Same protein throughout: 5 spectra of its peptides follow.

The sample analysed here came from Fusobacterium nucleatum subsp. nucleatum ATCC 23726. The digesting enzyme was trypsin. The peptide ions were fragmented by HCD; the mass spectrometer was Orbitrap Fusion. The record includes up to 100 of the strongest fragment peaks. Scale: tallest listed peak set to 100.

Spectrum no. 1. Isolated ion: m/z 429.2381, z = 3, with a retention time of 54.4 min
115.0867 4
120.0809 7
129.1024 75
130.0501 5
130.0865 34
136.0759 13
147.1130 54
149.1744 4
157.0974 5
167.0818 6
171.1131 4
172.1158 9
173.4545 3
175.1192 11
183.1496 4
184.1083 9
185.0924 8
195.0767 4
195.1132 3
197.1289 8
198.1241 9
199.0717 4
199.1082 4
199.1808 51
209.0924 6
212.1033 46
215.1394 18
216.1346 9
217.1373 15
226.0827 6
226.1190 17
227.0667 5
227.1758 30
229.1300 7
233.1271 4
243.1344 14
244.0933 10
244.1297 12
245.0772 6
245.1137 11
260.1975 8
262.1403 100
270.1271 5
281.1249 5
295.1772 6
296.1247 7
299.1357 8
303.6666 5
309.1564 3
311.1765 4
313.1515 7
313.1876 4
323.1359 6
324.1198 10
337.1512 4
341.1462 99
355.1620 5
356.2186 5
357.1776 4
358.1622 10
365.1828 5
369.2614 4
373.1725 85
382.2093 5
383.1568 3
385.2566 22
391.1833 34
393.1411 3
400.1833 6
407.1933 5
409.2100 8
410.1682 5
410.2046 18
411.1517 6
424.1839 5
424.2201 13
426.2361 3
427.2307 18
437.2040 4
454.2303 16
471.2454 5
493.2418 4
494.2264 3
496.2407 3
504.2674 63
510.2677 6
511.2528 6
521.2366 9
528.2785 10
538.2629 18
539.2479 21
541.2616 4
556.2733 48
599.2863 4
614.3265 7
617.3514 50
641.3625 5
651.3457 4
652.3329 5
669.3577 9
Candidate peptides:
#1 KSPNEILLEDK: 99%
Ions assigned:
y2: 262.14
internal PNE: 341.15
y3-H2O: 373.17
y1-H2O: 129.10
y4: 504.27
y1: 147.11
internal IL-CO: 199.18
y5: 617.35
b5: 556.27
internal PN: 212.10
y3: 391.18
y1-NH3: 130.09
internal IL: 227.18
b5-NH3: 539.25
b5-H2O: 538.26
internal EI-CO: 215.14
b4: 427.23
b4-NH3: 410.20
internal PNEI: 454.23
internal EI: 243.13
y2-H2O: 244.13
y2-NH3: 245.11
internal LED: 358.16
internal NE: 244.09
a5: 528.28
internal PN-CO: 184.11
b2: 216.13
b6: 669.36
b2-H2O: 198.12
internal SPN: 299.14
internal SP: 185.09
internal SP-H2O: 167.08
internal PNE-H2O: 323.14
internal ED: 245.08
b3-H2O: 295.18
internal NE-H2O: 226.08
internal ED-H2O: 227.07
b3++: 157.10
internal LLED: 471.25
b6-NH3: 652.33
b5-NH3++: 270.13
internal EIL: 356.22
a6: 641.36
internal SPN-H2O: 281.12
internal NEI: 357.18
b6-H2O: 651.35
b3: 313.19
b2-NH3: 199.11

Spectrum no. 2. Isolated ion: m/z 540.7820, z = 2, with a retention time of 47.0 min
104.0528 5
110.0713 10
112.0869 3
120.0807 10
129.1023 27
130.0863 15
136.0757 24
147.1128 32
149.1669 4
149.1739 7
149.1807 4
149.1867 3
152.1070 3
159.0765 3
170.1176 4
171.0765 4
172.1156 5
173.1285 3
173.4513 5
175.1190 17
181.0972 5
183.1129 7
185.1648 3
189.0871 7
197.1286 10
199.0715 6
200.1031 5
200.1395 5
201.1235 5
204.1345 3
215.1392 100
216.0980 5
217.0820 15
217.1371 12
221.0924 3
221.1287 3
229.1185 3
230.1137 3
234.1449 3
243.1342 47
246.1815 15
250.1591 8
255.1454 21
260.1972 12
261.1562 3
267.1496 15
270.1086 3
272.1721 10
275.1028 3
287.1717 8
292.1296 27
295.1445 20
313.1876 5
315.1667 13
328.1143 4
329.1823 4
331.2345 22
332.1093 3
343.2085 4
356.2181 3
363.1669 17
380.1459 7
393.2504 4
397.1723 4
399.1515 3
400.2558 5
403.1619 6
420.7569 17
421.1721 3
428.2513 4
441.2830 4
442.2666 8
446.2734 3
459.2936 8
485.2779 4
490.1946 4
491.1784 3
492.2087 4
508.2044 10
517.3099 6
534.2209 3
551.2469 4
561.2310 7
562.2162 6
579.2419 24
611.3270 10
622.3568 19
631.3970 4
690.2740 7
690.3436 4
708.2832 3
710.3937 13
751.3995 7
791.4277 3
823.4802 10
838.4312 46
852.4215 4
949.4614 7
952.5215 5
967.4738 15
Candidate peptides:
#1 LESEYQAIK: 99%
Ions assigned:
a2: 215.14
b2: 243.13
y7: 838.43
y1: 147.11
y1-H2O: 129.10
imm(Y): 136.08
y3: 331.23
y5: 622.36
internal YQA: 363.17
y8: 967.47
y1-NH3: 130.09
y2: 260.20
internal SEYQ: 508.20
y4: 459.29
y4-NH3: 442.27
internal SEY: 380.15
y6: 751.40
y8-H2O: 949.46
internal EYQ-H2O: 403.16
internal QAI: 313.19
internal EYQA: 492.21
y4-H2O: 441.28
internal EYQ: 421.17

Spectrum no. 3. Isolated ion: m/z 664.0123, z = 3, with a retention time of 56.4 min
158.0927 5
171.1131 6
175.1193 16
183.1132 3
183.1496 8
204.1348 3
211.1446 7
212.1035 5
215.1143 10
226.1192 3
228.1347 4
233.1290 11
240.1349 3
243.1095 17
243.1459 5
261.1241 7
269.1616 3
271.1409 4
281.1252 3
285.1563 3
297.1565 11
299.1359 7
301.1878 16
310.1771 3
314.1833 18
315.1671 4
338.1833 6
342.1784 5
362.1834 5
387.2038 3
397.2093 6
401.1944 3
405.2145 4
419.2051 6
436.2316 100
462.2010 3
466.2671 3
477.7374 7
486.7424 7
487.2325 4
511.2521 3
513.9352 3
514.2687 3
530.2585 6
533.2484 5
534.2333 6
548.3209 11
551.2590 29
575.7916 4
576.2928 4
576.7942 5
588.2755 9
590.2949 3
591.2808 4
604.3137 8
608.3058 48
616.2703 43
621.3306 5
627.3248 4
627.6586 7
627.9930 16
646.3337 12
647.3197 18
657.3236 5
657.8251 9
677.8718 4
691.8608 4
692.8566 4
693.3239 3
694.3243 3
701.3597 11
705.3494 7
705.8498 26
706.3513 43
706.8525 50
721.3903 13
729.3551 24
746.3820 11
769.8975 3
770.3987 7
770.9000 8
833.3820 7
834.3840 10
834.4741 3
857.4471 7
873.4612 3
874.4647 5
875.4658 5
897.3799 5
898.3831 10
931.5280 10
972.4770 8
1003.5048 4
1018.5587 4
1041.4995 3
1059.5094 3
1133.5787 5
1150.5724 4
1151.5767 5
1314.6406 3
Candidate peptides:
#1 RENSEIKDSPIIPNSYK: 99%
Ions assigned:
y5: 608.31
b5: 616.27
b6: 729.36
y6: 721.39
a6: 701.36
y8: 931.53
a5: 588.28
b8: 972.48
b7: 857.45
b8++: 486.74
b8-H2O++: 477.74
internal PNS: 299.14
b9++: 530.26
y3: 397.21
y10: 1133.58
b4: 487.23
y5-NH3: 591.28
y9: 1018.56
y7: 834.47
y5-H2O: 590.29
y2: 310.18
b9: 1059.51
y8++: 466.27
internal PNS-H2O: 281.13
y4: 511.25
internal PNSY: 462.20
b9-H2O: 1041.50

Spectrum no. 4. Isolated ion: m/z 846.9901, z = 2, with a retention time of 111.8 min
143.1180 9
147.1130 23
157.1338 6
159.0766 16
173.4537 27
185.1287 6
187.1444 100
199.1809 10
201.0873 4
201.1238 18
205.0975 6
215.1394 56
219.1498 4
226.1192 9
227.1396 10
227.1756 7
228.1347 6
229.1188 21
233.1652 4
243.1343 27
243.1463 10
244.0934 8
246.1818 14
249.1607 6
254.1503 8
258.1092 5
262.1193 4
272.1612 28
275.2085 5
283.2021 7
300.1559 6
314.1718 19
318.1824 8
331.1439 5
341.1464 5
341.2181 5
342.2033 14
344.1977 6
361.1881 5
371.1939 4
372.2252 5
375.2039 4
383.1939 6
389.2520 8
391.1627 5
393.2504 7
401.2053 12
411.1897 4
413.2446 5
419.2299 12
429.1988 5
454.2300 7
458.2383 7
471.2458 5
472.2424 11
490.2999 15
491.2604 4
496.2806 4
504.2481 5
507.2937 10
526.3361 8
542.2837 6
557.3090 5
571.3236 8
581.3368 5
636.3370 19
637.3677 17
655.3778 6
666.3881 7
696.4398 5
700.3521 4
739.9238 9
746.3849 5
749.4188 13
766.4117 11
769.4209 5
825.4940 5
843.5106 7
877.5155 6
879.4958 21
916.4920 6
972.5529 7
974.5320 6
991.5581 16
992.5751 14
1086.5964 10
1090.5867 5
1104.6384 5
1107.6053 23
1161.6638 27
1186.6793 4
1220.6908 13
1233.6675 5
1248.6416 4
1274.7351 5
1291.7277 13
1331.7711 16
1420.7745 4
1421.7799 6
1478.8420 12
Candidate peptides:
#1 TLFGLGLNKIENFVK: 99%
Ions assigned:
a2: 187.14
b2: 215.14
y10: 1161.66
y1: 147.11
y5: 636.34
y12: 1331.77
y8: 991.56
y2: 246.18
y6: 749.42
b4: 419.23
y13: 1478.84
y4: 507.29
y13++: 739.92
internal LFG: 318.18
b6-H2O: 571.32
y12++: 666.39
y3: 393.25
b3-H2O: 344.20
internal GLG: 228.13
y7: 877.52
y8-NH3: 974.53
y9: 1104.64
internal NFV: 361.19
y10++: 581.34
internal ENF: 391.16
internal GLGL: 341.22
internal IENF: 504.25
internal FGLG: 375.20
b11: 1186.68
y8++: 496.28

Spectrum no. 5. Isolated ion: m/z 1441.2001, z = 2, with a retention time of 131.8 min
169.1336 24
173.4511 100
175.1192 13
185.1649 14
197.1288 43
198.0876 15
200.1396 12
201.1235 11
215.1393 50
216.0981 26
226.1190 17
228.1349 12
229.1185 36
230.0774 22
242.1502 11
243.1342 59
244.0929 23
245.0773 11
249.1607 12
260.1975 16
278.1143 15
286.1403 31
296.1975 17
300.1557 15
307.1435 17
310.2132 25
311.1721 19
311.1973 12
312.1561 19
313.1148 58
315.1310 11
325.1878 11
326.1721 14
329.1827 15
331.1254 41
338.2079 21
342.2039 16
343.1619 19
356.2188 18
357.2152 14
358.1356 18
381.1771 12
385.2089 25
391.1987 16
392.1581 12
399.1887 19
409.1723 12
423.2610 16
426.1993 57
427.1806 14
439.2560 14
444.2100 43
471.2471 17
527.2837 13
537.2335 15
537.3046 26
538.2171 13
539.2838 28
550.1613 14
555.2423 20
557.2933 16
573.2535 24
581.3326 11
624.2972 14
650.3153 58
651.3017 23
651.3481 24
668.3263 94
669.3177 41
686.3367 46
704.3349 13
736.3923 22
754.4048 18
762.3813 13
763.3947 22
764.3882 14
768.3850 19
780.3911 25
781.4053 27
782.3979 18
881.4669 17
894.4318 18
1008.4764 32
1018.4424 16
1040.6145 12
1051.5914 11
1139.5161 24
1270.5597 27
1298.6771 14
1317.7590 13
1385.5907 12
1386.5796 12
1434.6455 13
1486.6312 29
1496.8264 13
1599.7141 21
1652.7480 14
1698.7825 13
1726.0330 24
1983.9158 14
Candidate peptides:
#1 ELIDNTIVGEVVITDMMNNENNYLK: 99%
Ions assigned:
b6-H2O: 668.33
b2: 243.13
internal DNT-H2O: 313.11
a2: 215.14
b6: 686.34
internal IDNT: 444.21
internal DNT: 331.13
y8: 1008.48
internal VGE: 286.14
y12: 1486.63
b7-H2O: 781.41
y10: 1270.56
y4: 537.30
y6: 780.39
internal VGEV: 385.21
y9: 1139.52
y5: 651.35
b3-H2O: 338.21
y13: 1599.71
internal NTI-H2O: 311.17
internal IDN: 343.16
y7: 894.43
b3: 356.22
b7-NH3: 782.40
internal NNE: 358.14
b4: 471.25
b8-NH3: 881.47
y3: 423.26
y2: 260.20
internal NYL: 391.20
internal LID: 342.20
internal NTI: 329.18
y17: 1983.92
y6-H2O: 762.38
y14: 1698.78
b14: 1496.83
internal NNY: 392.16
y11: 1385.59

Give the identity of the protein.
Polysaccharide chain length determinant N-terminal domain-containing protein (HMPREF0397_1961, D5RFH6).

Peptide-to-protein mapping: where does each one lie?
KSPNEILLEDK (87-97), RENSEIKDSPIIPNSYK (142-158), ELIDNTIVGEVVITDMMNNENNYLK (214-238), LESEYQAIK (258-266), TLFGLGLNKIENFVK (267-281).

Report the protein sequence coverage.
Residue count: 77 covered of 330 total (23%).